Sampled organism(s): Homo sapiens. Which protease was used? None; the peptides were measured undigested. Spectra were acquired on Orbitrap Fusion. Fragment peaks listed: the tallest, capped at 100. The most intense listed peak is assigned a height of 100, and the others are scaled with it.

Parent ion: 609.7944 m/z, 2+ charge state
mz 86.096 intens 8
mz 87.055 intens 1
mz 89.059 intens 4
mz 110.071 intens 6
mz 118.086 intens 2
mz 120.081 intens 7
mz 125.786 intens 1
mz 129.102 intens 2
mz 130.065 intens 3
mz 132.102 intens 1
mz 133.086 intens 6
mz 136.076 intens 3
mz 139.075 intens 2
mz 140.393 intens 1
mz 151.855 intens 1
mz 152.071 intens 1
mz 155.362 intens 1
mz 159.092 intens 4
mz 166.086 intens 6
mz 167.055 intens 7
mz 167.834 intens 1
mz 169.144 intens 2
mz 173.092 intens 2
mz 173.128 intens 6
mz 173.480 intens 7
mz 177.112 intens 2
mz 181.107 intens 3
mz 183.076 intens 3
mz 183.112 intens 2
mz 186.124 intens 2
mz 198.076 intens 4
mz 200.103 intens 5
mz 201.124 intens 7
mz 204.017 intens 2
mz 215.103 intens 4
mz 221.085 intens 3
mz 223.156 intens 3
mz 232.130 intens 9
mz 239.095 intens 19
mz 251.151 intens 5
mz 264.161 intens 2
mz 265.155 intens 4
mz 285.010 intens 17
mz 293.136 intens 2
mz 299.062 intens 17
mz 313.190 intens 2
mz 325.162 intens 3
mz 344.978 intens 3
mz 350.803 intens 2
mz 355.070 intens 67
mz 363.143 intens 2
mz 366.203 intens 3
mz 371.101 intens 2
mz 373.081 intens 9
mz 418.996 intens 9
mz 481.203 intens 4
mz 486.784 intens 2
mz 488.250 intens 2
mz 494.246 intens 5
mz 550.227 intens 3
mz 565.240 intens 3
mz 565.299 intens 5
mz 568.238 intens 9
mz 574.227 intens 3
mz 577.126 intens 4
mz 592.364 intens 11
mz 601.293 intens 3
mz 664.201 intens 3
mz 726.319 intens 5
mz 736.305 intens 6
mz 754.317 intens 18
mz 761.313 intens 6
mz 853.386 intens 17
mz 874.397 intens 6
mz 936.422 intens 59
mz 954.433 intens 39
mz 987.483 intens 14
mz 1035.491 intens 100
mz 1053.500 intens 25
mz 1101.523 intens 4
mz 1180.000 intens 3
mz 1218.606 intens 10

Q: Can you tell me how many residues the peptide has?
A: Its length is 10 residues.

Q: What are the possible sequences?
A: HLDDSWVTVF
Reliability: 99%
Could also be: none

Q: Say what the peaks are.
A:
m/z 86.096: imm(L/I)
m/z 110.071: imm(H)
m/z 120.081: imm(F)
m/z 159.092: imm(W)
m/z 166.086: y1
m/z 173.128: int VT-CO
m/z 183.112: int VT-H2O
m/z 201.124: int VT
m/z 223.156: a2
m/z 251.151: b2
m/z 265.155: y2
m/z 366.203: y3
m/z 481.203: b4
m/z 550.227: b5-H2O
m/z 568.238: b5
m/z 726.319: a6
m/z 736.305: b6-H2O
m/z 754.317: b6
m/z 853.386: b7
m/z 936.422: b8-H2O
m/z 954.433: b8
m/z 1035.491: b9-H2O
m/z 1053.500: b9
Likely also present: AQLSDMDLINV (2+), giving y1 118.086, b2 200.103, y2 232.130, b3 313.190, b7 761.313, b8 874.397, b9 987.483, b10 1101.523